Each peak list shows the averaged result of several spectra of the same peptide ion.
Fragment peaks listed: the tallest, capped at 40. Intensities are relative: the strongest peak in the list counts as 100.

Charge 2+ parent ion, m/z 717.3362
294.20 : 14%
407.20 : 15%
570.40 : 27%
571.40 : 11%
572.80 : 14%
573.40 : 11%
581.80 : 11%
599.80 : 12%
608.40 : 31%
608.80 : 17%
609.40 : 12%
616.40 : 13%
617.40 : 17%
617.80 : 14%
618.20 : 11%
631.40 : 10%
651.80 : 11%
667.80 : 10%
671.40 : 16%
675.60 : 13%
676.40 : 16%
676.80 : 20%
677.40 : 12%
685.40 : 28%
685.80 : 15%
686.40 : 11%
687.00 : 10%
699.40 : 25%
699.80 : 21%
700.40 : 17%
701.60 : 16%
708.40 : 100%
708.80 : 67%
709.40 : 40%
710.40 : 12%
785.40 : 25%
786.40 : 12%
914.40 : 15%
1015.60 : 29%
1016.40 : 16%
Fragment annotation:
y2: 294.20
y3: 407.20
y4: 570.40
y5: 671.40
y6: 785.40
y7: 914.40
y8: 1015.60
y9^2+: 581.80
y10^2+: 617.40
y10-18^2+: 608.40
b6-18: 631.40
precursor-18^2+: 708.40
y4 iso1: 571.40
y6 iso1: 786.40
y8 iso1: 1016.40
Putative peptide: LSAM(+15.99)TENTYLM(+15.99)K
Confidence in the match: 0.99
Runners-up: n/a
PTMs: oxidation on M4 and oxidation on M11
Calculated mass: 1432.6578 Da
Residues whose order the peaks leave open: L1-S2, M11-K12

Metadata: Species of origin: Danio rerio. Fragmentation was done with CID. Fragment m/z values are accurate only to about 0.5.